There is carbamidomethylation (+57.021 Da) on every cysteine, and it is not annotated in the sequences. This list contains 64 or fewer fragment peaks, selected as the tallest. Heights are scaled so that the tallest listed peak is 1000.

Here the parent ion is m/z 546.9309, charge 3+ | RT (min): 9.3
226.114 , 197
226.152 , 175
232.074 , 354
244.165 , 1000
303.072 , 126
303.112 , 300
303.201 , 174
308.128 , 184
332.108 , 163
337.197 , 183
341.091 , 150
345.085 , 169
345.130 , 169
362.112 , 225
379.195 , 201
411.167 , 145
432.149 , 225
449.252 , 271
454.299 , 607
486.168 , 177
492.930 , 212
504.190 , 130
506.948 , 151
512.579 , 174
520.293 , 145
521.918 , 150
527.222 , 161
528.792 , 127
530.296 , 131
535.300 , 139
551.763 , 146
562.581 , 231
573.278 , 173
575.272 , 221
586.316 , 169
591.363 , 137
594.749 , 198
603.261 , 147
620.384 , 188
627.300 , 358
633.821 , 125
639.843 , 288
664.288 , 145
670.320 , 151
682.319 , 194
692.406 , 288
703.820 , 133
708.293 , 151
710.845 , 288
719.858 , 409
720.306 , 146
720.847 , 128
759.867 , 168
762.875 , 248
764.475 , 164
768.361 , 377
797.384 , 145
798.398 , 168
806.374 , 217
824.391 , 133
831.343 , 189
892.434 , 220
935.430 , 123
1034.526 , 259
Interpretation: NSCAAEDKATHPLPK
Certainty: 99%
Could also be: none close
Chemical formula: C68H111N21O24S
Error: -7.5 ppm
Cleavages seen: 7 of 14
Protein match: Glycine amidinotransferase, mitochondrial (Gatm, Q9D964)
Position in protein: 48-62
Species: Mus musculus
Order not fixed by the main ion series: S2-C3, E6-A9, P12-L13, P14-K15
Fragment assignments:
* 226.152 = y2-H2O
* 244.165 = y2
* 303.112 = int CAA
* 345.085 = b3-NH3
* 362.112 = b3
* 449.252 = int THPL
* 454.299 = y4
* 504.190 = b5
* 591.363 = y5
* 692.406 = y6
* 710.845 = y13-NH3^2
* 762.875 = y14^2

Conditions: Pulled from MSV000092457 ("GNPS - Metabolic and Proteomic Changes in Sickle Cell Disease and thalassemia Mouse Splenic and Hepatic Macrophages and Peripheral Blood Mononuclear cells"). This sample is of Mus musculus origin. Experimental condition: material: spleen macrophages; health: beta-thalassemia; genotype: Hbbth3/+ (heterozygous beta1/beta2 globin deletion). Proteins were digested with trypsin. Source instrument: timsTOF Pro 2.